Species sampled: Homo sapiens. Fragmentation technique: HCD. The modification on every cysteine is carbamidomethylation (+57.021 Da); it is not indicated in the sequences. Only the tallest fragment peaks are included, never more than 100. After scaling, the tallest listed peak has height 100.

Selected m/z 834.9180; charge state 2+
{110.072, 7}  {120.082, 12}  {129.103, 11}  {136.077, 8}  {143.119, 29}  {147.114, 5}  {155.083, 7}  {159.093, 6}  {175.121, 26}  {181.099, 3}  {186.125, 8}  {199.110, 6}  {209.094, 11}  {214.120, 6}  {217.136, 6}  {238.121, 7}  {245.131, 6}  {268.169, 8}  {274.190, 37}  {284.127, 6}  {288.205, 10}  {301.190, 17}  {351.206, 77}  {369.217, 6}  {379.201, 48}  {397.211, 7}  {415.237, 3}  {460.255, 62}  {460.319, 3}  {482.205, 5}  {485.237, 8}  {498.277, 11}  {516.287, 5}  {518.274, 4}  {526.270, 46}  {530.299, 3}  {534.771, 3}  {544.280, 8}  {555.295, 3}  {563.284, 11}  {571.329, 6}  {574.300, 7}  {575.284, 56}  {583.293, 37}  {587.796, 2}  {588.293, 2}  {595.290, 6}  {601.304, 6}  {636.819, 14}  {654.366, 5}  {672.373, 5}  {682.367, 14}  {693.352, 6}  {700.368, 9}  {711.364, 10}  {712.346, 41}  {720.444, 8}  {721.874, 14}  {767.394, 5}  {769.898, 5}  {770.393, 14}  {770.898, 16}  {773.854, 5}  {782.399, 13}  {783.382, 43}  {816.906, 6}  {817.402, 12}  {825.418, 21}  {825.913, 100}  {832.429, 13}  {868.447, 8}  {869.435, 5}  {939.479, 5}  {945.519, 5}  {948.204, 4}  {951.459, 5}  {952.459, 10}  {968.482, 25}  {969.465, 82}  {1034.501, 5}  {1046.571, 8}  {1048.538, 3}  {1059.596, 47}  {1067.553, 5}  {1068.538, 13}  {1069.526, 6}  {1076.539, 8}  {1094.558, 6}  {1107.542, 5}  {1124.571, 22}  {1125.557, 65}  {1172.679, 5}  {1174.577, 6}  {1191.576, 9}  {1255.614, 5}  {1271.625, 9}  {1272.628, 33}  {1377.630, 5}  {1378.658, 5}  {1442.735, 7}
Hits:
* EPGLFGVWAHN[+0.9840]GEVR [99%]
PTMs: deamidation on N11
Theoretical neutral mass: 1667.8056 Da
Precursor mass error: +9.5 ppm
Share of listed intensity explained: 65%
Order taken from the database: G12-E13
What each peak is: 110.07 is immonium H, 120.08 is immonium F, 155.08 is internal PG, 159.09 is immonium W, 175.12 is y1+, 199.11 is a2+, 209.09 is b2-H2O+, 268.17 is internal PGL, 274.19 is y2+, 284.13 is b3+, 369.22 is a4+, 379.20 is b4-H2O+, 397.21 is b4+, 415.24 is internal PGLF, 460.26 is y4+, 485.24 is y8++, 516.29 is a5+, 526.27 is b5-H2O+, 534.77 is y9++, 544.28 is b5+, 563.28 is y10++, 571.33 is internal PGLFGV, 575.28 is y5+, 583.29 is b6-H2O+, 601.30 is b6+, 636.82 is y11++, 682.37 is b7-H2O+, 693.35 is y12++, 700.37 is b7+, 712.35 is y6+, 721.87 is y13++, 770.39 is y14++, 770.90 is y14++ isotope, 783.38 is y7+, 825.91 is parent-H2O++, 868.45 is b8-H2O+, 939.48 is b9-H2O+, 951.46 is y8-H2O+, 969.47 is y8+, 1068.54 is y9+, 1076.54 is b10-H2O+, 1094.56 is b10+, 1107.54 is y10-H2O+, 1125.56 is y10+, 1191.58 is b11-H2O+, 1255.61 is y11-NH3+, 1272.63 is y11+, 1377.63 is b13-H2O+, 1442.74 is y13+